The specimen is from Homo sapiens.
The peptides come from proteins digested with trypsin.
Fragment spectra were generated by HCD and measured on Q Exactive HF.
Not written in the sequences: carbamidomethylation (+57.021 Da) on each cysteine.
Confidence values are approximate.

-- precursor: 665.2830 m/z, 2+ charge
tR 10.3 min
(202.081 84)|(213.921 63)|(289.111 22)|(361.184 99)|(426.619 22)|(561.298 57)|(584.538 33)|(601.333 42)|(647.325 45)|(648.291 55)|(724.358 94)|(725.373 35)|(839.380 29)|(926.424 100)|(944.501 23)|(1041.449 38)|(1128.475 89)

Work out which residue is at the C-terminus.
Arginine (R).

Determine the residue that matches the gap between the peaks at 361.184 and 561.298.
Spacing 200.114 -> lysine (K) with lactylation, residue mass 200.116.

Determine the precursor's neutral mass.
1328.551 Da, which is the difference m/z − 1.00728 multiplied by 2.

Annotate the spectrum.
926.424: y7, 361.184: y3, 724.358: y5, 1128.475: y9, 202.081: b2, 561.298: y4, 1041.449: y8, 839.380: y6, 289.111: b3

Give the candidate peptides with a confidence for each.
- SNSDSDYK(+72.02)GER: 0.90

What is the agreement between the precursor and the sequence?
The calculated value is m/z 665.2813, and the resulting error is +2.6 ppm.

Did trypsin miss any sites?
Missed sites: 0.

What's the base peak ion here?
The identity of the m/z 926.424 peak is y7: the last 7 residues (SDYKGER), charge 1+.

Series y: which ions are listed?
y3, y4, y5, y6, y7, y8 and y9.